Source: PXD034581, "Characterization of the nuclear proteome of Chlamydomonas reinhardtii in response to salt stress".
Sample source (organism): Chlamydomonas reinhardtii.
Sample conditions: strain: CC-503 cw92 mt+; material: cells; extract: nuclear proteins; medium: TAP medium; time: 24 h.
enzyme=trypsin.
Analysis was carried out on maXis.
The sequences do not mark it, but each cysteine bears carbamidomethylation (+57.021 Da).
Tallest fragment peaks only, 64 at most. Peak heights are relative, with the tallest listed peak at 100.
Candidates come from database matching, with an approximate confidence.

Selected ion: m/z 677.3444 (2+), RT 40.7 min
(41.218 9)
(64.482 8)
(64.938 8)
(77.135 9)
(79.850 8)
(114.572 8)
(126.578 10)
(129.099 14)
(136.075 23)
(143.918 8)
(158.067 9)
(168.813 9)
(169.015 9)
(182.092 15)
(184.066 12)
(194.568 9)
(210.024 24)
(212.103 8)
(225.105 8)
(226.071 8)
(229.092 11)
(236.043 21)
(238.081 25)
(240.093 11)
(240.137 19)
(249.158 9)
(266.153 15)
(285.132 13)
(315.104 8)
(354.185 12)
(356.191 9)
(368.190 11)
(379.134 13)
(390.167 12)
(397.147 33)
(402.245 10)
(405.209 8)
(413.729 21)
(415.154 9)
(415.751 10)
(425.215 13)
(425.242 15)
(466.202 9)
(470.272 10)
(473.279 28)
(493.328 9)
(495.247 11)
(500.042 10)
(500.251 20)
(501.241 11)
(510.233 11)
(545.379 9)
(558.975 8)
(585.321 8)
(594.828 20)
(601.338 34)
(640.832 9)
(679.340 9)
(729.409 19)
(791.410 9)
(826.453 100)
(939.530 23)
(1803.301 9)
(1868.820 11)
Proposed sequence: GGGGGELPQQANIR
Assignment confidence: 99%
Competing matches: none
Mods: none
Calculated mass: 1352.6797 Da
Explained intensity: 35%
Cleavages seen: 7 of 13
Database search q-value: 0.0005
Neutral mass: 1352.674 Da
Stretches of unproven order: G5-E6, N12-R14
Peak identities:
y7 826.453
y5 601.338
b6-H2O 397.147
y4 473.279
y8 939.530
y7²⁺ 413.729
y6 729.409
int PQQA 425.215
b4 229.092
b7-H2O 510.233
y3 402.245
y8²⁺ 470.272
b6 415.154